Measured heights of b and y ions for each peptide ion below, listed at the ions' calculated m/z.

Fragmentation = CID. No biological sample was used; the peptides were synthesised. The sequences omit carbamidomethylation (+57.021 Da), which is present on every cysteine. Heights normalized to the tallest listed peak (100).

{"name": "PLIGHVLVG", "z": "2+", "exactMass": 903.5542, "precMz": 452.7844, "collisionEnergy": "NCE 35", "mass_to_charge": [175.108, 211.144, 288.192, 309.192, 324.228, 365.734, 387.260, 415.268, 518.309, 581.341, 617.377, 694.425, 730.461, 807.509, 829.529], "int": [11, 9, 2, 15, 5, 71, 2, 100, 7, 4, 16, 16, 38, 4, 1], "ann": ["y2", "b2", "y3", "b6(2+)", "b3", "b7(2+)", "y4", "b8(2+)", "b5", "y6", "b6", "y7", "b7", "y8", "b8"]}

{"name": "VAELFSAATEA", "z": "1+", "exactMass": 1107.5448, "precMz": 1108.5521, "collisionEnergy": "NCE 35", "mass_to_charge": [560.308, 647.340, 696.320, 718.377, 789.414, 809.404, 890.462, 938.447, 1019.504], "int": [4, 4, 4, 13, 46, 4, 46, 2, 100], "ann": ["b5", "b6", "y7", "b7", "b8", "y8", "b9", "y9", "b10"]}

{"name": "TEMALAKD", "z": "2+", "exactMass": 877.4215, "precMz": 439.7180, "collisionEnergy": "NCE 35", "mass_to_charge": [134.045, 231.098, 262.140, 324.673, 333.177, 362.138, 373.199, 389.194, 433.175, 446.261, 517.298, 546.259, 617.296, 648.339, 745.391, 777.381], "int": [4, 52, 10, 4, 16, 11, 28, 3, 3, 10, 27, 11, 18, 100, 14, 2], "ann": ["y1", "b2", "y2", "y6(2+)", "y3", "b3", "b7(2+)", "y7(2+)", "b4", "y4", "y5", "b5", "b6", "y6", "b7", "y7"]}

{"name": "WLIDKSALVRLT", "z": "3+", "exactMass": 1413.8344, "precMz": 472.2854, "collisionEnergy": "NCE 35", "mass_to_charge": [233.150, 244.663, 300.171, 301.205, 336.724, 372.208, 380.240, 389.251, 407.727, 413.255, 444.287, 464.269, 488.319, 501.801, 528.282, 558.343, 591.853, 601.403, 614.885, 648.395, 656.377, 672.440, 759.472, 814.446], "int": [2, 3, 18, 19, 2, 1, 3, 11, 4, 5, 10, 3, 37, 10, 2, 100, 3, 20, 22, 28, 2, 7, 3, 3], "ann": ["y2", "y4(2+)", "b2", "y5(2+)", "y6(2+)", "b6(2+)", "y7(2+)", "y3", "b7(2+)", "b3", "y8(2+)", "b8(2+)", "y4", "y9(2+)", "b4", "y10(2+)", "b10(2+)", "y5", "y11(2+)", "b11(2+)", "b5", "y6", "y7", "b7"]}

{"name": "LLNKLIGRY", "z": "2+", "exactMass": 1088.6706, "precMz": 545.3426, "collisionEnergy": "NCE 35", "mass_to_charge": [182.081, 227.175, 338.182, 341.218, 375.237, 395.204, 432.259, 454.806, 469.313, 488.801, 508.288, 582.397, 621.372, 695.481, 749.467, 752.503, 863.510, 908.604], "int": [5, 13, 7, 11, 34, 44, 60, 35, 16, 27, 83, 22, 100, 16, 36, 1, 33, 5], "ann": ["y1", "b2", "y2", "b3", "y6(2+)", "y3", "y7(2+)", "b8(2+)", "b4", "y8(2+)", "y4", "b5", "y5", "b6", "y6", "b7", "y7", "b8"]}

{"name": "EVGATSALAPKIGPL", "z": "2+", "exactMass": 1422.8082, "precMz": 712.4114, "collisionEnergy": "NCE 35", "mass_to_charge": [229.155, 286.140, 357.177, 399.260, 440.287, 458.225, 483.803, 527.355, 545.257, 598.338, 616.294, 624.408, 646.864, 647.890, 695.445, 729.378, 800.415, 808.529, 879.566, 966.598, 1025.563, 1067.646, 1138.647, 1195.668], "int": [3, 2, 1, 2, 7, 2, 2, 5, 2, 13, 10, 100, 4, 2, 50, 9, 32, 30, 10, 11, 1, 8, 7, 6], "ann": ["y2", "b3", "b4", "y4", "y9(2+)", "b5", "y10(2+)", "y5", "b6", "b13(2+)", "b7", "y6", "b14(2+)", "y14(2+)", "y7", "b8", "b9", "y8", "y9", "y10", "b11", "y11", "b12", "b13"]}

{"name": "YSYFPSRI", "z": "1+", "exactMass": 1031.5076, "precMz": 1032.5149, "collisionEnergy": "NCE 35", "mass_to_charge": [414.166, 472.288, 561.234, 619.356, 745.319, 782.420, 869.452, 901.420], "int": [4, 13, 2, 12, 2, 15, 3, 100], "ann": ["b3", "y4", "b4", "y5", "b6", "y6", "y7", "b7"]}

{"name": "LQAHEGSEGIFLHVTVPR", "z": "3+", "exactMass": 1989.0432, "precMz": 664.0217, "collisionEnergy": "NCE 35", "mass_to_charge": [242.150, 272.172, 286.182, 313.187, 354.711, 371.240, 411.253, 426.696, 450.246, 472.288, 484.787, 511.749, 541.329, 569.840, 571.356, 579.289, 634.362, 636.310, 641.825, 677.878, 706.388, 708.415, 710.354, 759.889, 770.910, 810.412, 821.499, 839.439, 852.385, 859.947, 874.958, 908.473, 909.406, 968.568, 1022.490, 1081.652, 1138.673, 1169.559, 1282.643], "int": [7, 7, 7, 5, 22, 12, 10, 5, 10, 39, 17, 17, 12, 32, 61, 27, 20, 100, 83, 15, 41, 46, 46, 24, 41, 15, 15, 51, 20, 7, 73, 7, 10, 15, 15, 5, 15, 12, 12], "ann": ["b2", "y2", "y5(2+)", "b3", "y6(2+)", "y3", "y7(2+)", "b8(2+)", "b4", "y4", "y8(2+)", "b10(2+)", "y9(2+)", "y10(2+)", "y5", "b5", "y11(2+)", "b6", "b12(2+)", "y12(2+)", "y13(2+)", "y6", "b13(2+)", "b14(2+)", "y14(2+)", "b15(2+)", "y7", "y15(2+)", "b8", "b16(2+)", "y16(2+)", "b17(2+)", "b9", "y8", "b10", "y9", "y10", "b11", "b12"]}

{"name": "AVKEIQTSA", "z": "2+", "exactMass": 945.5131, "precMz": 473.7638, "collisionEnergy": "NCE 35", "mass_to_charge": [171.113, 177.087, 278.135, 299.208, 335.200, 385.724, 388.711, 406.193, 428.250, 429.240, 438.245, 519.277, 541.334, 648.320, 669.393, 770.441, 776.415, 857.473], "int": [24, 24, 45, 10, 3, 28, 17, 97, 17, 90, 28, 10, 100, 28, 97, 45, 69, 7], "ann": ["b2", "y2", "y3", "b3", "b6(2+)", "b7(2+)", "y7(2+)", "y4", "b4", "b8(2+)", "y8(2+)", "y5", "b5", "y6", "b6", "b7", "y7", "b8"]}

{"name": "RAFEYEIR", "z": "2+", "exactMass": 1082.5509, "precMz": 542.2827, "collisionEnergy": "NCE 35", "mass_to_charge": [175.119, 228.146, 288.203, 375.214, 504.257, 580.309, 667.320, 709.352, 796.362, 856.420, 909.446, 927.457], "int": [11, 2, 90, 2, 18, 16, 9, 2, 100, 5, 11, 9], "ann": ["y1", "b2", "y2", "b3", "b4", "y4", "b5", "y5", "b6", "y6", "b7", "y7"]}

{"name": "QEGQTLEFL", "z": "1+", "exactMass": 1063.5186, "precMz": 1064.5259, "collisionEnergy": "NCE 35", "mass_to_charge": [315.130, 408.213, 443.188, 521.297, 544.236, 622.345, 657.320, 750.403, 786.363, 807.425, 933.431, 936.467], "int": [4, 4, 7, 3, 5, 100, 25, 10, 58, 12, 95, 1], "ann": ["b3", "y3", "b4", "y4", "b5", "y5", "b6", "y6", "b7", "y7", "b8", "y8"]}

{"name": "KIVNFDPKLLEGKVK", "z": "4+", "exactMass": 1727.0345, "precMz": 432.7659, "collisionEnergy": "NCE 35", "mass_to_charge": [216.152, 246.181, 262.841, 337.216, 337.890, 341.255, 393.758, 455.298, 457.805, 494.961, 496.292, 506.332, 528.316, 533.987, 560.340, 563.845, 584.858, 602.366, 637.379, 649.379, 694.401, 717.393], "int": [9, 1, 1, 3, 100, 2, 2, 2, 3, 1, 2, 16, 5, 6, 2, 2, 1, 2, 3, 2, 6, 19], "ann": ["y4(2+)", "y2", "y7(3+)", "y6(2+)", "y9(3+)", "b3", "y7(2+)", "b4", "y8(2+)", "b13(3+)", "y13(3+)", "y9(2+)", "b9(2+)", "y14(3+)", "y5", "y10(2+)", "b10(2+)", "b5", "y11(2+)", "b11(2+)", "y12(2+)", "b6"]}

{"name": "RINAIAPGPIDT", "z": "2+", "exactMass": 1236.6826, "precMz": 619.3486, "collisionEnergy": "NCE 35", "mass_to_charge": [235.092, 445.229, 445.764, 455.272, 502.251, 559.819, 568.357, 599.304, 639.394, 670.341, 736.446, 793.468, 968.505, 1003.605], "int": [1, 2, 2, 1, 9, 13, 51, 67, 100, 44, 2, 4, 1, 7], "ann": ["y2", "y4", "b9(2+)", "b4", "y5", "b11(2+)", "b5", "y6", "b6", "y7", "b7", "b8", "y10", "b10"]}